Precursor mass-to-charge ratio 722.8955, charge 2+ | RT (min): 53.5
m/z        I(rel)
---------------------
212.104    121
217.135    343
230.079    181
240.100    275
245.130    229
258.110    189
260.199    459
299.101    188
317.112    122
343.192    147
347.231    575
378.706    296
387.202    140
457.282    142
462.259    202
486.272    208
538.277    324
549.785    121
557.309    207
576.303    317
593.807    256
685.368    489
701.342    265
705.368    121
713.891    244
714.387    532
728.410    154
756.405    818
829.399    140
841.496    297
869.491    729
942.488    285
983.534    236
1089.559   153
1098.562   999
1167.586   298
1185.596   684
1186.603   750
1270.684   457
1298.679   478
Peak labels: y2 +LK (260.199), y3 +S (347.231), y4 +D (462.259), y5 +N (576.303), b3 +RTE (387.202), b4 +V (486.272), b5 +A (557.309), b6 +Q (685.368), b6^2 (343.192), b7 +A (756.405), b7^2 (378.706), b8 +I (869.491), b9 +N (983.534), b10 +D (1098.562), b10^2 (549.785), b11 +S (1185.596), b12 +L (1298.679), y9-17 (942.488), y12-18 (1270.684), b11-18 (1167.586), a7 (728.410), a8 (841.496), prec-18^2 (713.891), prec-17^2 (714.387), internal ND (230.079), internal NDS-18 (299.101), internal NDS (317.112), b11 iso1 (1186.603)
ID: RTEVAQAINDSLK - secure
Modified residues: none
Chemical formula: C60H105N19O22
Share of listed intensity explained: 81%
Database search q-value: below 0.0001
From protein: 3DE-3beta-reductase (101735876, A0A1B2G267)
Protein positions: 116-128
Species: Bombyx mori
Order taken from the database: R1-E3

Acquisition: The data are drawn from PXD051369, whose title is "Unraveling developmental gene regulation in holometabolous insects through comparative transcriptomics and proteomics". The sample under study is from Bombyx mori. Conditions of this sample: material: whole animal; time: egg, freshly laid (white); stage: egg. Enzyme: trypsin. Instrument: Orbitrap Exploris 480; fragmentation: HCD.